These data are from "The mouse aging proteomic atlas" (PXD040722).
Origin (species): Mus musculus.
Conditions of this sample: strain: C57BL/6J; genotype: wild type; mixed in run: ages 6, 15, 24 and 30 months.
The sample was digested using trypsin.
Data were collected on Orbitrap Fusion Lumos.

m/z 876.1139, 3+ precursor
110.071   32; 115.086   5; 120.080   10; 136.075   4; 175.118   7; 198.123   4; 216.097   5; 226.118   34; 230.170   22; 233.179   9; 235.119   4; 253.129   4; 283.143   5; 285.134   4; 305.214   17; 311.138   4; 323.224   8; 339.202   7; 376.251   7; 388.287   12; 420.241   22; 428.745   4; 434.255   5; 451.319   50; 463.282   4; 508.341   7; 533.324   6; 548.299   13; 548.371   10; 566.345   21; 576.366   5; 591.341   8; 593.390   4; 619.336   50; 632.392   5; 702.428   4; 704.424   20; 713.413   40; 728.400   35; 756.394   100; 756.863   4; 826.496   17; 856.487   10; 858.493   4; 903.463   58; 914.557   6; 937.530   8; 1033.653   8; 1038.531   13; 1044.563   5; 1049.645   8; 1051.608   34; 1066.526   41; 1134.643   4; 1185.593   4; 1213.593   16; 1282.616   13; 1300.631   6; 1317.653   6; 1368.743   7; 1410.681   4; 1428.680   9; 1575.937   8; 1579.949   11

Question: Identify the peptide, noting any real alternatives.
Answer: (tmtpro)-DQAHFYFSQM(ox)PQIFDK(tmtpro)
Probability correct: 99%

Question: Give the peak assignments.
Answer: 451.319 (y1); 566.345 (y2); 713.413 (y3); 826.496 (y4); 1051.608 (y6); 420.241 (b1); 548.299 (b2); 619.336 (b3); 756.394 (b4); 903.463 (b5); 1066.526 (b6); 1213.593 (b7); 1300.631 (b8); 1428.680 (b9); 937.530 (y5-NH3); 1134.643 (y7-CH4SO); 1282.616 (b8-H2O); 1410.681 (b9-H2O); 591.341 (a3); 728.400 (a4); 1038.531 (a6); 1185.593 (a7); 198.123 (PQ-CO internal); 216.097 (SQ internal); 226.118 (PQ internal); 283.143 (FY-CO internal); 285.134 (HF internal); 311.138 (FY internal); 339.202 (PQI internal); 110.071 (H immonium); 120.080 (F immonium); 136.075 (Y immonium); 305.214 (intact tag)

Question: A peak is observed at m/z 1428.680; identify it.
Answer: Peak m/z 1428.680 -> b9: the first 9 residues (DQAHFYFSQ), charge 1+.